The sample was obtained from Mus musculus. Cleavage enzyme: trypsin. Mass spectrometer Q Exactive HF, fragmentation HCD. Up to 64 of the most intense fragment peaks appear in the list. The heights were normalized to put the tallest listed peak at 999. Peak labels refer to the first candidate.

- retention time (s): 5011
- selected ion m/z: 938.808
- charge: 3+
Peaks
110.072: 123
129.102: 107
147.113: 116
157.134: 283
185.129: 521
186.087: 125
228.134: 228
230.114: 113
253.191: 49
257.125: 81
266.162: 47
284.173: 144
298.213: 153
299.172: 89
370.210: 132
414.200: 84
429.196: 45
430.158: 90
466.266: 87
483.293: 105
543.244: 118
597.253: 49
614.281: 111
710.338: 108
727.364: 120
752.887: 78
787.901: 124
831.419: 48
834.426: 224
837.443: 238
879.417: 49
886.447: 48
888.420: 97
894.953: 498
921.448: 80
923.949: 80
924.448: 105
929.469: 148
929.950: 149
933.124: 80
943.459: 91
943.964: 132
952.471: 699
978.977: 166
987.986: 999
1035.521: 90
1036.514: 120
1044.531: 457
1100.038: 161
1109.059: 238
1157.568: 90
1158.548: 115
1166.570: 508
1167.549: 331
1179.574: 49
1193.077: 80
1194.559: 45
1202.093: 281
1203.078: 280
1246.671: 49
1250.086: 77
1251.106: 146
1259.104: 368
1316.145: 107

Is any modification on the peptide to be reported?
Yes, record deamidation on N10.

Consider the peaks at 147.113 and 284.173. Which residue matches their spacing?
Spacing 137.060 -> histidine (H), residue mass 137.059.

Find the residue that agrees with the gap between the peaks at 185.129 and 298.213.
gap=113.084; residue=leucine or isoleucine (L/I); residue mass=113.084

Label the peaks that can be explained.
m/z 987.986: y18^2
m/z 952.471: y17^2
m/z 185.129: b2
m/z 1166.570: y21^2
m/z 894.953: y16^2
m/z 1044.531: y19^2
m/z 1259.104: y23^2
m/z 157.134: a2
m/z 1202.093: y22^2
m/z 1109.059: y20^2
m/z 837.443: y15^2
m/z 228.134: IN internal
m/z 834.426: y6
m/z 978.977: y18-18^2
m/z 1100.038: y20-18^2
m/z 298.213: b3
m/z 284.173: y2
m/z 943.964: y17-17^2
m/z 186.087: NA internal
m/z 787.901: y14^2
m/z 110.072: imm. H
m/z 727.364: b7
m/z 147.113: y1
m/z 710.338: b7-17
m/z 129.102: y1-18
m/z 483.293: b5
m/z 943.459: y17-18^2
m/z 430.158: NADE internal
m/z 1157.568: y21-18^2
m/z 1035.521: y19-18^2
m/z 299.172: INA internal
m/z 466.266: b5-17
m/z 414.200: INAD internal
m/z 933.124: prec-17^3
m/z 1193.077: b23-17^2
m/z 1250.086: y23-18^2
m/z 1246.671: y10
m/z 886.447: y16-17^2
m/z 266.162: y2-18
m/z 429.196: ADEL internal

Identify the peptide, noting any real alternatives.
ALINADELAN(deam)DVAGAEALLDRHQEHK
Probability correct: 99%

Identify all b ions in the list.
b2, b3, b5 and b7.

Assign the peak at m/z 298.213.
m/z 298.213 is b3: the first 3 residues (ALI), charge 1+.

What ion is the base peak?
The ion y18^2 accounts for m/z 987.986: the last 18 residues (ANDVAGAEALLDRHQEHK), charge 2+.